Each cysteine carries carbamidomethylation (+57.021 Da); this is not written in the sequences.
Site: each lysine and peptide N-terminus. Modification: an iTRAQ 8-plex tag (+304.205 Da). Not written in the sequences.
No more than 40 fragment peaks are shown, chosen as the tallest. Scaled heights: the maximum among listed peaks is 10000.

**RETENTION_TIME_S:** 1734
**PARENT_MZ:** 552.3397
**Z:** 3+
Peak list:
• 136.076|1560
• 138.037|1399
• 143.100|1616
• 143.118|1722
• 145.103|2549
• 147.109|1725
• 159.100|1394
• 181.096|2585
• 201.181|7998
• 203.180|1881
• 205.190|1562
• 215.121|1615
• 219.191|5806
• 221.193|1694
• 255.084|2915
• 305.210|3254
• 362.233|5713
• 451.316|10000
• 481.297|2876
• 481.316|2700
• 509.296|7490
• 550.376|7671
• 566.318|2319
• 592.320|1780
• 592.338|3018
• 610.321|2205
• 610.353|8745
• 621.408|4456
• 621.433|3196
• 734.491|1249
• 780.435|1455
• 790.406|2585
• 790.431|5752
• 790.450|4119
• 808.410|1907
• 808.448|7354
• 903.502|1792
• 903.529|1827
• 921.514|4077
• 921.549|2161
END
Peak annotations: 451.32 [y1]; 550.38 [y2]; 621.43 [y3]; 734.49 [y4]; 362.23 [b1]; 509.30 [b2]; 610.35 [b3]; 808.45 [b5]; 921.55 [b6]; 592.34 [b3-H2O]; 790.43 [b5-H2O]; 903.53 [b6-H2O]; 481.32 [a2]; 305.21 [whole tag]
Proposed sequence: GFTPTILAVK
Probability: 0.99
Elemental formula: C64[13C]14H131N17[15N]2O19 | Bond coverage: 8 of 9 | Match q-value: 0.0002

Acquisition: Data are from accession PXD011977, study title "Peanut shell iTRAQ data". Species sampled: Arachis hypogaea. The sample: run type: fraction series; material: shell; extract: high-pH reversed-phase peptide fraction; itraq channels: mixed treatment conditions. Enzyme: trypsin. Instrument for these spectra: TripleTOF 5600.